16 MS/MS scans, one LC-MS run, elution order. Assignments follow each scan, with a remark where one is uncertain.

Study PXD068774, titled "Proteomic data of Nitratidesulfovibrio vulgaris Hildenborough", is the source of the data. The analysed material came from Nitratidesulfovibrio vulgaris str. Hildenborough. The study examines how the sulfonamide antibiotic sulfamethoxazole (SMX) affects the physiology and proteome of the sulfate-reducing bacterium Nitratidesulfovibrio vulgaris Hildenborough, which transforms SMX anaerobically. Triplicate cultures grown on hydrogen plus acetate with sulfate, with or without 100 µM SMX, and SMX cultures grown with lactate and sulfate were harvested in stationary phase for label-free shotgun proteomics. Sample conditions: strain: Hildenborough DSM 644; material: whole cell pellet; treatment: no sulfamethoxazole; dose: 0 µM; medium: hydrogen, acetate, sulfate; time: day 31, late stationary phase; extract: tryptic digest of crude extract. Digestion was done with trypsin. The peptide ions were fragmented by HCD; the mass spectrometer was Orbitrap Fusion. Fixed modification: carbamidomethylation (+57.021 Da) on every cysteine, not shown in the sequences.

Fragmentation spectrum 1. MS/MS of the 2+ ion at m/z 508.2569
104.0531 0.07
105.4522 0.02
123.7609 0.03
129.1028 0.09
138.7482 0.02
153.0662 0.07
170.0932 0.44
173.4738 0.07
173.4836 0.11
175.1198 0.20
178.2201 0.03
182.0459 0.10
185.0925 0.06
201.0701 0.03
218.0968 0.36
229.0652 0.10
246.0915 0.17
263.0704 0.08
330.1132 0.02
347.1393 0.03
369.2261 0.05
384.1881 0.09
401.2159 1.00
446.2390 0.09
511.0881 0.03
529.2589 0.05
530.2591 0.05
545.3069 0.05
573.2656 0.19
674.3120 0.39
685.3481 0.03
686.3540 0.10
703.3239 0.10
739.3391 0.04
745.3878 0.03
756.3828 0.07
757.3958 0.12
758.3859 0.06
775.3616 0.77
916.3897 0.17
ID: no confident match

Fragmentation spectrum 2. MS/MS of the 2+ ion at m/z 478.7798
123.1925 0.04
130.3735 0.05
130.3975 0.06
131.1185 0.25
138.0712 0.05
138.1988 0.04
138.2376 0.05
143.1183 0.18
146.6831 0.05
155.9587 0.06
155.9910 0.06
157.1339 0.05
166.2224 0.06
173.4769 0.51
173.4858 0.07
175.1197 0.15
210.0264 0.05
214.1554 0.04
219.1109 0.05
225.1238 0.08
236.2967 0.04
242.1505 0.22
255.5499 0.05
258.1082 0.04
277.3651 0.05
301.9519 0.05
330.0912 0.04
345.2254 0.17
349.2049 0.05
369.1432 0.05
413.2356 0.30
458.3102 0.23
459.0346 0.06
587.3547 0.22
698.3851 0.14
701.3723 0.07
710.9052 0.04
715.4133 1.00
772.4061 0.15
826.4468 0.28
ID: LQQEIAVR
Probability: 0.95
Not ruled out: -
Modified residues: none | Organism: Nitratidesulfovibrio vulgaris | Stretches of unproven order: L1-Q2, A6-V7
Fragment annotation:
715.4133  y6+
413.2356  y7-H2O++
826.4468  y7-NH3+
458.3102  y4+
242.1505  b2+
587.3547  y5+
345.2254  y3+
175.1197  y1+
698.3851  y6-NH3+
225.1238  b2-NH3+
349.2049  y6-H2O++
258.1082  internal QE
214.1554  a2+

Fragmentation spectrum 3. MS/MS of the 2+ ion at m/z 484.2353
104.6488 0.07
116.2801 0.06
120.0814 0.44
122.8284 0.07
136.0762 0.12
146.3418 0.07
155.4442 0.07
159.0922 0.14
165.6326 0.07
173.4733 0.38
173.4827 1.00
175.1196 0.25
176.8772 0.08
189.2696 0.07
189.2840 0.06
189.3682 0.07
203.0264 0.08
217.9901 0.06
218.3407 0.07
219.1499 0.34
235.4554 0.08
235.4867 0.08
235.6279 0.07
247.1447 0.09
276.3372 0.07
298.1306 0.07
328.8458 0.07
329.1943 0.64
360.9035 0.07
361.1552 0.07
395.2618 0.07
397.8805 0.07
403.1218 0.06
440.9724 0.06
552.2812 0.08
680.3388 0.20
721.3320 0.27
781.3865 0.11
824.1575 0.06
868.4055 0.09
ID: WTQVYDR
Probability: 0.80
Not ruled out: -
Fragment annotation:
175.1196  y1+
680.3388  y5+
159.0922  imm(W)
136.0762  imm(Y)
781.3865  y6+
552.2812  y4+

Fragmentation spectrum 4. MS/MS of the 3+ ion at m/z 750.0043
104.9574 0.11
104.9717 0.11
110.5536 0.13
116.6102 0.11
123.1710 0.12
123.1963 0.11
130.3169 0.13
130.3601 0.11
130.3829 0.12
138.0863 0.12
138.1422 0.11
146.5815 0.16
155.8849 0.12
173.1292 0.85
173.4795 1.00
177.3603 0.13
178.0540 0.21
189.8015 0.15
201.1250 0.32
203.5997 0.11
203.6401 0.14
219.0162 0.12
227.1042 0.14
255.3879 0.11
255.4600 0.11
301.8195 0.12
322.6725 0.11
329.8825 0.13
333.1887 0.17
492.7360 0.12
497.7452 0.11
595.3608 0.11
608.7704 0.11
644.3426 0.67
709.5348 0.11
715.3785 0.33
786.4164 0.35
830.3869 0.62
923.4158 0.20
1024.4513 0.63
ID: unidentified

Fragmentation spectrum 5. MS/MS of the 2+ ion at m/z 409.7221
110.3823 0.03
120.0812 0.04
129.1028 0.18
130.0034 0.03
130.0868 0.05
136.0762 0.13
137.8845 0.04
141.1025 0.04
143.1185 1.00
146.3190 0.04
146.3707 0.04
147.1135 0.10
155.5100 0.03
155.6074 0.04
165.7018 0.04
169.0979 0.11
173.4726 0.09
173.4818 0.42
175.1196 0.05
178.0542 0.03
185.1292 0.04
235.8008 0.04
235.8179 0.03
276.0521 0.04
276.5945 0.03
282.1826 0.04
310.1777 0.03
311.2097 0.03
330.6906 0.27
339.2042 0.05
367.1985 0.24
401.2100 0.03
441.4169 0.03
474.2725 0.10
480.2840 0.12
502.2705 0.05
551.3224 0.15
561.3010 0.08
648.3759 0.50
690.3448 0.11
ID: unknown

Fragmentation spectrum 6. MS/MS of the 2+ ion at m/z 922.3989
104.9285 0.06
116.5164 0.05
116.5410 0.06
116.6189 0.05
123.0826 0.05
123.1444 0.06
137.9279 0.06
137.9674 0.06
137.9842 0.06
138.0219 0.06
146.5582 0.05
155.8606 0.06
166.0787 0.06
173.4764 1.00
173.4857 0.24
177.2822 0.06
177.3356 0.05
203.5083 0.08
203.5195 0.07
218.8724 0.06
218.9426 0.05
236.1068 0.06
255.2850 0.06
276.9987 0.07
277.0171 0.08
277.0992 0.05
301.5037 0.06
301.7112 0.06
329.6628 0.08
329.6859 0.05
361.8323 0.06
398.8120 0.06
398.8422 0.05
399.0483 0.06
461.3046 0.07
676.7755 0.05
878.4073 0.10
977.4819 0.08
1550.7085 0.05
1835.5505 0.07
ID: CNFTNTEVGPDDYVGR
Probability: 0.60
Not ruled out: -
Fragment annotation:
878.4073  y8+
977.4819  y9+

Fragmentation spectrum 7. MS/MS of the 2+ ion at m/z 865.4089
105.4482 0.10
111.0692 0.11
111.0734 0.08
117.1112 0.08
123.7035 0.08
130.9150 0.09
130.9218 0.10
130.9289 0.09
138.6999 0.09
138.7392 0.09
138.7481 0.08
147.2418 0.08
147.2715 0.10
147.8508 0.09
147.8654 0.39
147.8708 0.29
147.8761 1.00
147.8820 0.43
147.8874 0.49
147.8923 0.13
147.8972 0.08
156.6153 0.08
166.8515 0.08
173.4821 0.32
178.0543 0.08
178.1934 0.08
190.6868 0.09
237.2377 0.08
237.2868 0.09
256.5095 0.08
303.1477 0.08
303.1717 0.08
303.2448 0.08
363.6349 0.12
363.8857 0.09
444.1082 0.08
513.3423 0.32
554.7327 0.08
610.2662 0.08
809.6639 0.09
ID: no confident match

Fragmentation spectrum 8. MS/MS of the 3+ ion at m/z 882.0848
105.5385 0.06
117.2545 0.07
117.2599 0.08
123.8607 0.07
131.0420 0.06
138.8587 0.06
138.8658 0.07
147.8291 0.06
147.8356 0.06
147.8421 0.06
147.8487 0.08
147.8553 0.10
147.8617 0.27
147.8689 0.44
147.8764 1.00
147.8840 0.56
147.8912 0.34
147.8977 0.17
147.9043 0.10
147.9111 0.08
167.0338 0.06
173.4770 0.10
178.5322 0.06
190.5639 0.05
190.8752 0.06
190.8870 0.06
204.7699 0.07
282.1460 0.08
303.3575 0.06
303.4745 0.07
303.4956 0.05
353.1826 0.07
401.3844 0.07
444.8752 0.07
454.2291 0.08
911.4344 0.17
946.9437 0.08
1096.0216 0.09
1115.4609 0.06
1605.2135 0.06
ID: no peptide assigned

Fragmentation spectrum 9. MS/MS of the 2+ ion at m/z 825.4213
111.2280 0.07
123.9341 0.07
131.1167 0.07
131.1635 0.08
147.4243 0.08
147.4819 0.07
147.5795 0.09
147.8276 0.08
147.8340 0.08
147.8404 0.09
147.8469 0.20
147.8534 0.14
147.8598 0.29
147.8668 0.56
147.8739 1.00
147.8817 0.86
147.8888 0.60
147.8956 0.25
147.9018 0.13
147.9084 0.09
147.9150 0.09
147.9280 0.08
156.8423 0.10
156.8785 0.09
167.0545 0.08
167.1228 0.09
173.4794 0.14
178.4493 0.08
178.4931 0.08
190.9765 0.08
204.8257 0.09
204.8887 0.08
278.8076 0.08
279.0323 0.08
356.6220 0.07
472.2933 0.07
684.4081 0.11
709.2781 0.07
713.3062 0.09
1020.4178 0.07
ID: no confident match

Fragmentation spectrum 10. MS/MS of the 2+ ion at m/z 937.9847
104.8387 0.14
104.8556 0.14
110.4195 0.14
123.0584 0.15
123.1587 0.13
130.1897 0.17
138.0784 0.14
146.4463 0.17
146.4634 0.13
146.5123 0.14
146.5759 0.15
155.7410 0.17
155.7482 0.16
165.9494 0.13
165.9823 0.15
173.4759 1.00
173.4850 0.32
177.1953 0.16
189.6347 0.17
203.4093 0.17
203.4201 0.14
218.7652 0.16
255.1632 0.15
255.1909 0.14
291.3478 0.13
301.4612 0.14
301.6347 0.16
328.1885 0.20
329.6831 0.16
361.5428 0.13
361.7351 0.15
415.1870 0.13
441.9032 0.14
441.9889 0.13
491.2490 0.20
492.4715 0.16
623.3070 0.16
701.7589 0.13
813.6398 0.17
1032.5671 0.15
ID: not identified

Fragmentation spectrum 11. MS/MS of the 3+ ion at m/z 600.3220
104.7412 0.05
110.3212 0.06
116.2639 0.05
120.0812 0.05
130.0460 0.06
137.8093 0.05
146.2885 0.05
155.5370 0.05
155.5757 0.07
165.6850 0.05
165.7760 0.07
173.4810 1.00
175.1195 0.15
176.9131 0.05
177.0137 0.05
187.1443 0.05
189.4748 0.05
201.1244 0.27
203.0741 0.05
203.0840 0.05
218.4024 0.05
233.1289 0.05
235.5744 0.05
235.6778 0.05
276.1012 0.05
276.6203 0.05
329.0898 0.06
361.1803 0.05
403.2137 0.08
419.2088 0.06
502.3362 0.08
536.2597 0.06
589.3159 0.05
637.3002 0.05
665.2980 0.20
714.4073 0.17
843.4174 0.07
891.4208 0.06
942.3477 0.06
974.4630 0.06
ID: KACQLIADNADPTLIR
Probability: 0.60
Not ruled out: -
Fragment annotation:
714.4073  b6+
175.1195  y1+
502.3362  y4+

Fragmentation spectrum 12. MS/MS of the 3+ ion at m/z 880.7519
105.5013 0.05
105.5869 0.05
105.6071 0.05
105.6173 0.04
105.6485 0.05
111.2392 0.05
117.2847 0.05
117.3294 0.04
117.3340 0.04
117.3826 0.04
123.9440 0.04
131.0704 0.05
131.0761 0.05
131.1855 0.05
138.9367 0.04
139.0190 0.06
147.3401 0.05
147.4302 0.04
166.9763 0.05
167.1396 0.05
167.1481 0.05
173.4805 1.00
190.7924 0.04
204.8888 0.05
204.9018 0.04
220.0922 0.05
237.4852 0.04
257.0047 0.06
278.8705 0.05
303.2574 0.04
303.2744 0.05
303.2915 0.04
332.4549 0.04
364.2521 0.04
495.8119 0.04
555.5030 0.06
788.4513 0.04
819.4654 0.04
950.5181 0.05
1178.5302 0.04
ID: unidentified

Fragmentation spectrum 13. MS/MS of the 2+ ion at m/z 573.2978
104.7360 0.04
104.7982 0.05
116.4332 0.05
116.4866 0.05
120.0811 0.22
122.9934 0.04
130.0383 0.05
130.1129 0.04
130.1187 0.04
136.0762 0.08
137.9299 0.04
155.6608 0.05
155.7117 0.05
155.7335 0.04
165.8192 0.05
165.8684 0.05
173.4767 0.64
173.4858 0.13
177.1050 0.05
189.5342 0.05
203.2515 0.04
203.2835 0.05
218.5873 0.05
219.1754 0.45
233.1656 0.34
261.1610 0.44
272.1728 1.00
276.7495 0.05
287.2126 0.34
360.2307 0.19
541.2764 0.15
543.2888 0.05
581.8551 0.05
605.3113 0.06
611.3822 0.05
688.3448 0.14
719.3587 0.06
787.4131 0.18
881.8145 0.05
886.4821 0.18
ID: unknown
A peptide near this m/z would explain some peaks: FLVVFPGDPR, 2+, precursor 573.82. Ions: b2+ 261.1610, y2+ 272.1728, b3+ 360.2307, y5+ 541.2764, y6+ 688.3448, y7+ 787.4131, y8+ 886.4821

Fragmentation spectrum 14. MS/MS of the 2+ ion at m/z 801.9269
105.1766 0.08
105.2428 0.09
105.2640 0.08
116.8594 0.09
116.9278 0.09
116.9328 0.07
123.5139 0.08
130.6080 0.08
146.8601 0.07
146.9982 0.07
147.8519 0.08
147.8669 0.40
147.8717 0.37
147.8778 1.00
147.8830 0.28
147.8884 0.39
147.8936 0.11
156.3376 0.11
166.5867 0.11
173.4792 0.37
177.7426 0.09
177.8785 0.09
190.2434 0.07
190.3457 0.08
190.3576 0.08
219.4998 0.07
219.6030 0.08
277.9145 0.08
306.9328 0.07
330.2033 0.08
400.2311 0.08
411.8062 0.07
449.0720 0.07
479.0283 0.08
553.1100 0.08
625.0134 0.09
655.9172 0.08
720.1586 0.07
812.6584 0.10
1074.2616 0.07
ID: no confident match

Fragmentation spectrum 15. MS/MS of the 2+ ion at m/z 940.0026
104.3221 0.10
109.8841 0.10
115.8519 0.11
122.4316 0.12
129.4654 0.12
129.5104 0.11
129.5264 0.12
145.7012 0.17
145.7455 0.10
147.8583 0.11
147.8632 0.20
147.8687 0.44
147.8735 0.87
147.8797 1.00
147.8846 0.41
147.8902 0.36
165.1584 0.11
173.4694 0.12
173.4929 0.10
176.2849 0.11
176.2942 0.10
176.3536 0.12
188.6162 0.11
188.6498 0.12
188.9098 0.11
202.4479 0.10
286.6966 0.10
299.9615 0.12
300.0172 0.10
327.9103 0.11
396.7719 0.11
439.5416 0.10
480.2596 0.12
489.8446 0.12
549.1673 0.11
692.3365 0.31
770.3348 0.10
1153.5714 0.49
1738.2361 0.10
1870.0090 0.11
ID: VASLLELGSGFLPDFTGR
Probability: 0.60
Not ruled out: -
Fragment annotation:
1153.5714  y11+
692.3365  y6+
480.2596  y4+

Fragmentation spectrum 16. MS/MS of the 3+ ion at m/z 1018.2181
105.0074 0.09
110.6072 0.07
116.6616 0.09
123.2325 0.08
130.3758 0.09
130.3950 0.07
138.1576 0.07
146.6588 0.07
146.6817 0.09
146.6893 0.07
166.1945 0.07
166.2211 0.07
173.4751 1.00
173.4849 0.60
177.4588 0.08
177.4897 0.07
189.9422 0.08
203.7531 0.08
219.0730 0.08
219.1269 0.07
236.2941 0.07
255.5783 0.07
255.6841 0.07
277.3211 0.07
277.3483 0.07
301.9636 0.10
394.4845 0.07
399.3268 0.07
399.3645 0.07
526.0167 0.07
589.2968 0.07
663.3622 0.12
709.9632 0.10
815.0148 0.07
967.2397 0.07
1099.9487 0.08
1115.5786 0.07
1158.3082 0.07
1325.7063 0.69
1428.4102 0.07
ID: VLTDLSQLESTLLNTVPIEGNLLNNDVK
Probability: 0.60
Not ruled out: -
Fragment annotation:
1325.7063  y12+
663.3622  y12++
589.2968  y5+
1115.5786  y10+